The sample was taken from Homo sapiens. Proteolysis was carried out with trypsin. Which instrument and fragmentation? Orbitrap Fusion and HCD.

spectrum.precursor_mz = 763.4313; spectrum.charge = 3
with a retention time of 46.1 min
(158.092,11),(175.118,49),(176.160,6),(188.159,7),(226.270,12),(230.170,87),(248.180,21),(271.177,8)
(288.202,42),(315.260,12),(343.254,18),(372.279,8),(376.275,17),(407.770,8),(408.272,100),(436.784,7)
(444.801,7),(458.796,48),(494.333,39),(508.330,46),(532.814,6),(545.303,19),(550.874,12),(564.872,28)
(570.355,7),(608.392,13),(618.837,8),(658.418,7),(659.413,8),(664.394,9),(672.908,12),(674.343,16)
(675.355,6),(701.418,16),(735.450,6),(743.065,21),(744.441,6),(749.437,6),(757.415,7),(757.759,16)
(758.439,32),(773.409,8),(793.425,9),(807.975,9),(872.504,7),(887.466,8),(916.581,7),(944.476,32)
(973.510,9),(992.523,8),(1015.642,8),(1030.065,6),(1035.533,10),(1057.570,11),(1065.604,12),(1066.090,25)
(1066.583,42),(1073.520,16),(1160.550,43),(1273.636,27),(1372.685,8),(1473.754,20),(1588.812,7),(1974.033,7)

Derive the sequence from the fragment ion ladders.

The neutral mass of the precursor (m/z 763.4313, 3+) is 2287.272 Da.

The y ions, taken from the C-terminus, build up from water plus a proton (19.018):
y1 175.118: +156.100 = R
y2 288.202: +113.084 = L/I
y4 545.303: +257.101 = maybe A + W, or C(+57.02) + P, or E + Q; order not shown
y5 674.343: +129.040 = E
y6 773.409: +99.066 = V
y7 887.466: +114.057 = N
y8 944.476: +57.010 = G
y9 1073.520: +129.044 = E
y10 1160.550: +87.030 = S
y11 1273.636: +113.086 = L/I
y12 1372.685: +99.049 = V
Beyond the last y ion, up to the whole peptide (MH+): 915.59 = an unread stretch

b series, read from the N-terminus, beginning at a proton (1.007):
b1 343.254: +342.247 = L/I with the terminal +229.16
b ion 916.581: +573.327 = an unread stretch
b ion 1015.642: +99.061 = V

What the steps support is (+229.16)-L<573.327>VLSEGNVE<257.101>LR; they leave the rest open. Read L as L or I.

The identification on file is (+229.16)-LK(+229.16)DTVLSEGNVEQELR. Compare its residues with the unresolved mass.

573.327 Da is K(+229.16)DT, whose residues add up to 573.333.
257.101 Da is QE, whose residues add up to 257.101.
Peptide mass: 2287.279 Da (calculated).

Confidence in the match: high
Interpreted peaks:
158.09  y1-NH3
175.12  y1
230.17  whole tag
271.18  y2-NH3
288.20  y2
315.26  a1
343.25  b1
408.27  b3++
458.80  b4++
508.33  b5++
545.30  y4
564.87  b6++
608.39  b7++
664.39  b8-NH3++
672.91  b8++
674.34  y5
701.42  b9++
749.44  b10-H2O++
757.76  parent-NH3+++
758.44  b10++
773.41  y6
807.98  b11++
872.50  b12++
887.47  y7
916.58  b4
944.48  y8
973.51  y15++
992.52  b14-NH3++
1015.64  b5
1073.52  y9
1160.55  y10
1273.64  y11
1372.69  y12
1473.75  y13